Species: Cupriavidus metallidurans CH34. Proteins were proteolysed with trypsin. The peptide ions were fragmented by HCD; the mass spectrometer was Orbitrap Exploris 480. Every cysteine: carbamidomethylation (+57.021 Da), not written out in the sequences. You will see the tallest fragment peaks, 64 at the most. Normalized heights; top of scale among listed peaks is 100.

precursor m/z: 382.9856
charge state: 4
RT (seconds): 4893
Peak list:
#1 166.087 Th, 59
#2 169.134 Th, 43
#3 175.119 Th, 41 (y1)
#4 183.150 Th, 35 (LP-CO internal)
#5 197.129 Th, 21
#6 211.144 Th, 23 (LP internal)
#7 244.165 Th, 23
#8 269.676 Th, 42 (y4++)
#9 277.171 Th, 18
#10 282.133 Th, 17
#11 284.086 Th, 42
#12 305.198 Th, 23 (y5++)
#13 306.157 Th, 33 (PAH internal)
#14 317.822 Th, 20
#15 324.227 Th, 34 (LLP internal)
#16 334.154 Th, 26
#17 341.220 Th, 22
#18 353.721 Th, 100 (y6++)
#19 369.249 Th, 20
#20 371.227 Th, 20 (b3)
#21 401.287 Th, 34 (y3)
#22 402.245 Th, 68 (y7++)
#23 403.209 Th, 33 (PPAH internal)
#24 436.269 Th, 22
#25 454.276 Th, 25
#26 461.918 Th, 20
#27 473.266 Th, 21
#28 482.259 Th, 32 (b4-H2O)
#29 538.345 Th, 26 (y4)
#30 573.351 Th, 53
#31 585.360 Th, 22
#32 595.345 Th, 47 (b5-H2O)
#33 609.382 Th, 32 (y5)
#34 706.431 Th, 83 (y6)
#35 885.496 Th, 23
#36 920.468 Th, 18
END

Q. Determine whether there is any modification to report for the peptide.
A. No, none to report.

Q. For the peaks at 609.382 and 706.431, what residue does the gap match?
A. Delta = 97.049; match: proline (P) (residue mass 97.053).

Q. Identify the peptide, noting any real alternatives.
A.
* ELKELLPPAHLIR [confident, 99%]

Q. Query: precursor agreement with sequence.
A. The mass error is -0.3 ppm, as the calculated m/z is 382.9857.

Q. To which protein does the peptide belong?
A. Phospho-2-dehydro-3-deoxyheptonate aldolase (aroG, Q1LPQ1), residues 12 to 24.